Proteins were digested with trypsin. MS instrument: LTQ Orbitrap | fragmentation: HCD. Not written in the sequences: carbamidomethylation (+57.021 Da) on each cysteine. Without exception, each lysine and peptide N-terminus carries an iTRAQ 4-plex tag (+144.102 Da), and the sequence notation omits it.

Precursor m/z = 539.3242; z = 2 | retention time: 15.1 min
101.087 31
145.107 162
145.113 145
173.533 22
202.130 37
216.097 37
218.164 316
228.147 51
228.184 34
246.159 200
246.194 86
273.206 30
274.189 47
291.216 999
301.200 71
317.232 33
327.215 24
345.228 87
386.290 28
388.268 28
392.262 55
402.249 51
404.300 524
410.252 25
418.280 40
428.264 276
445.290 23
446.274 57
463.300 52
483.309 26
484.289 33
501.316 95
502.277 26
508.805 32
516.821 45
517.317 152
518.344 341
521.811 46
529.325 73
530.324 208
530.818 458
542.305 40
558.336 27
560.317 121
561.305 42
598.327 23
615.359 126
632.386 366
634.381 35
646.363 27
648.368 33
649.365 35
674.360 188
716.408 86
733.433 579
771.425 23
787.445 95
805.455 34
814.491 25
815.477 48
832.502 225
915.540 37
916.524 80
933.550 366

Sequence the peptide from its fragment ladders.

A precursor at m/z 539.3242 with charge 2+ means a neutral mass of 1076.634 Da.

y fragments, read from the C-terminus, starting with one water and one proton (19.018):
y1 291.216: +272.198 = K(+144.10)
y2 404.300: +113.084 = L/I
y3 518.344: +114.044 = N
y4 632.386: +114.042 = N
y5 733.433: +101.047 = T
y6 832.502: +99.069 = V
From the final y ion to the full peptide (MH+): 245.14 = T with the terminal +144.10

Reading from the N-terminal end, the b series starts at a proton (1.007):
b1 246.159: +245.152 = T with the terminal +144.10
b2 345.228: +99.069 = V
b3 446.274: +101.046 = T
b4 560.317: +114.043 = N
b5 674.360: +114.043 = N
b6 787.445: +113.085 = L/I
From the end of the b ladder to the whole peptide (MH+, less water): 272.19 = K(+144.10)

Peptide matched to the spectrum: TVTNNLK, computed mass 1076.643 Da. These steps cannot tell L from I.

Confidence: 99%
Fragment assignments: 291.216 y1, 733.433 y5, 404.300 y2, 530.818 p-17^2+, 632.386 y4, 518.344 y3, 218.164 a1, 428.264 b3-18, 832.502 y6, 530.324 p-18^2+, 246.159 b1, 674.360 b5, 615.359 y4-17, 560.317 b4, 501.316 y3-17, 787.445 b6, 345.228 b2, 716.408 y5-17, 446.274 b3, 815.477 y6-17, 274.189 y1-17, 542.305 b4-18, 418.280 a3, 216.097 internal TN, 317.232 a2, 273.206 y1-18, 386.290 y2-18, 646.363 a5, 814.491 y6-18, 327.215 b2-18